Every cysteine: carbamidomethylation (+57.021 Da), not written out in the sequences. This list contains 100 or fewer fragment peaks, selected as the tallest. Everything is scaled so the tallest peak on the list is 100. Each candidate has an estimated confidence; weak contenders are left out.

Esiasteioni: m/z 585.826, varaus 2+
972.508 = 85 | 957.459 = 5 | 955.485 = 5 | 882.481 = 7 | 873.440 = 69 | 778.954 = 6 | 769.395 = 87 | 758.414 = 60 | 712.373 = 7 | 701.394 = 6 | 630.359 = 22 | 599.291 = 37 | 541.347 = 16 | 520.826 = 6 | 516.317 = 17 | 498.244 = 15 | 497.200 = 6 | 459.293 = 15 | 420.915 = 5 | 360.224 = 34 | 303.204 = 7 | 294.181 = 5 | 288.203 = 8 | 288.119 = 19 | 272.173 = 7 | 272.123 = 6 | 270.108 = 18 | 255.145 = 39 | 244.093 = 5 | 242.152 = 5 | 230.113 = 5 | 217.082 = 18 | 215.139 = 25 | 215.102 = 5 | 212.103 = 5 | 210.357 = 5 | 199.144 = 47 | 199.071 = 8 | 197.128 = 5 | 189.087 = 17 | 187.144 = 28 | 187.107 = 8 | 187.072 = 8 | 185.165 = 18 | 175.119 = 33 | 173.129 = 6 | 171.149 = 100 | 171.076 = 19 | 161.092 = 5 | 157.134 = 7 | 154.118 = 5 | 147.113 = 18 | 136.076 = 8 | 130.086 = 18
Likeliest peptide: VVVDGANGVGGVK, confident, 99%
Modifications: none | Monoisotopic mass: 1169.6404 Da | Matched intensity: 51% | Cleavages seen: 10 of 12 | Protein match: Phosphoacetylglucosamine mutase (KK1_013345, A0A151TJ63) | Species: Cajanus cajan | Measured neutral mass: 1169.637 Da | Order taken from the database: G11-V12
Interpreted peaks:
| m/z | ion |
|---|---|
| 171.149 | a2 |
| 972.508 | y11 |
| 873.440 | y10 |
| 758.414 | y9 |
| 199.144 | b2 |
| 360.224 | y4 |
| 630.359 | y7 |
| 130.086 | y1-NH3 |
| 147.113 | y1 |
| 516.317 | y6 |
| 459.293 | y5 |
| 187.107 | int. VD-CO |
| 303.204 | y3 |
| 712.373 | b8 |
| 701.394 | y8 |
| 272.123 | int. VDG |
| 215.102 | int. VD |
| 955.485 | y11-NH3 |
| 244.093 | int. DGA |

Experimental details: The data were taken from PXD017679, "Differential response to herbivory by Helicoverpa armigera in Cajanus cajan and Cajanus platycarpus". The sample was prepared from Cajanus cajan. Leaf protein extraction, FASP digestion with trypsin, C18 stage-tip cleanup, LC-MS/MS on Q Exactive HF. Sample conditions: material: leaf. The proteins underwent trypsin digestion. These spectra were measured on Q Exactive HF.